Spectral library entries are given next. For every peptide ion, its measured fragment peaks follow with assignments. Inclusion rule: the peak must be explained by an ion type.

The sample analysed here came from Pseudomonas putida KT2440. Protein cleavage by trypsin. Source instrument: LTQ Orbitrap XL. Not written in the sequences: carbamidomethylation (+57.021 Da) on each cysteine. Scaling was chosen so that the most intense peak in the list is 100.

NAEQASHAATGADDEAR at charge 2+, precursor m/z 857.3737
186.087	25	b2+
246.156	27	y2+
375.199	26	y3+
490.223	26	y4+
514.225	6	b5+
557.245	6	y11++
733.311	24	y7+
738.314	21	b7+
764.831	21	y15++
809.353	31	b8+
834.360	36	y8+
848.363	43	parent-H2O++
848.863	100	parent-NH3++
880.398	14	b9+
905.390	72	y9+
976.431	72	y10+
1113.491	46	y11+
1200.511	62	y12+
1271.543	17	y13+
Confidence: very strong